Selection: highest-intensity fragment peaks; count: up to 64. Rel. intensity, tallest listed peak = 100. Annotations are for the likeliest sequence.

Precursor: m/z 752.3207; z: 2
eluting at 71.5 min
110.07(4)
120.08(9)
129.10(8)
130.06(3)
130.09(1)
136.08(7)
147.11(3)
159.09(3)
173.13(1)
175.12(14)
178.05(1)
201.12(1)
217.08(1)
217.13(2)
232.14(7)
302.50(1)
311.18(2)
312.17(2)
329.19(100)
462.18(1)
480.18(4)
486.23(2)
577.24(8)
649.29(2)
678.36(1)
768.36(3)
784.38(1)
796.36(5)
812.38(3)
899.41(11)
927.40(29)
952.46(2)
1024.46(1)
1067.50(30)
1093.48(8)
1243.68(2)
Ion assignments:
- imm F, 120.08
- imm Y, 136.08
- y1, 175.12
- y2, 232.14
- y3-H2O, 311.18
- y3-NH3, 312.17
- y3, 329.19
- y4-H2O, 462.18
- y4, 480.18
- b4, 486.23
- y5, 577.24
- b5, 649.29
- a6, 768.36
- b6, 796.36
- a7, 899.41
- b7, 927.40
- b8, 1024.46
Interpretation: DVRDYFMPC[+47.9847]PGR (90%)
Calculated monoisotopic mass: 1502.6282 Da
Error: -0.9 ppm
Bond coverage: 8 of 11
Source protein: Hemopexin (HPX, P02790)
Residues: 223-234
Organism: Homo sapiens

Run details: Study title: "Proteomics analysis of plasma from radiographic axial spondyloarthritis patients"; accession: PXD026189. The biological material was derived from Homo sapiens. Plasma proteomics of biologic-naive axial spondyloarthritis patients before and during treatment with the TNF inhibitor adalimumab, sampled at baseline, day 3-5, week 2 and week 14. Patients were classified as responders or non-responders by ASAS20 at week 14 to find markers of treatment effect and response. The sample: material: depleted plasma; treatment: adalimumab; clinical group: axial spondyloarthritis, non-responder. Digestion enzyme: trypsin. Instrument = Q Exactive HF.